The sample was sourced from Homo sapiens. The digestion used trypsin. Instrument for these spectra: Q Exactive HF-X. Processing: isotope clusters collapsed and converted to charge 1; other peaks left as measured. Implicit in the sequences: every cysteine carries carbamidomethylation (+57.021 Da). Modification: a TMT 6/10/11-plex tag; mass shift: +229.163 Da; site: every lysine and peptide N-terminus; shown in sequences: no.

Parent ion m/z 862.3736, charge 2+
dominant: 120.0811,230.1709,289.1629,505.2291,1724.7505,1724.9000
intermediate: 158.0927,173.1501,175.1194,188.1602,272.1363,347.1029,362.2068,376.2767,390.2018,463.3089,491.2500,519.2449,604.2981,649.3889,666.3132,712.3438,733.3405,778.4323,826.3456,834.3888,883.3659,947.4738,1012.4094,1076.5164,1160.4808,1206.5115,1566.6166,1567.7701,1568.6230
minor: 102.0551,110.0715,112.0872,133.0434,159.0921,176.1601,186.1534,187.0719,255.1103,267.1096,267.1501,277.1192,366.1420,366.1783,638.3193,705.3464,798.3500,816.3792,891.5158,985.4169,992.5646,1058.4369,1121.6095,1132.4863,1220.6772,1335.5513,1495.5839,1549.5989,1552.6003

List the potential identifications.
CEFCGEFFENR (99%)

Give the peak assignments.
175.1194 -> y1; 289.1629 -> y2; 712.3438 -> y5; 1058.4369 -> y8; 390.2018 -> b1; 519.2449 -> b2; 666.3132 -> b3; 826.3456 -> b4; 883.3659 -> b5; 1012.4094 -> b6; 158.0927 -> y1-NH3; 272.1363 -> y2-NH3; 362.2068 -> a1; 491.2500 -> a2; 638.3193 -> a3; 798.3500 -> a4; 347.1029 -> int. CGE; 102.0551 -> immonium E; 112.0872 -> immonium R-NH3; 120.0811 -> immonium F; 133.0434 -> immonium C(cam); 230.1709 -> tag ion

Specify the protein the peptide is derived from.
Protein Wiz (WIZ, O95785), residues 1045 to 1055.

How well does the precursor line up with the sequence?
Since the calculated m/z is 862.3739, the error works out to -0.4 ppm.

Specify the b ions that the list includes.
b1, b2, b3, b4, b5 and b6.

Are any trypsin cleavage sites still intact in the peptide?
There are none.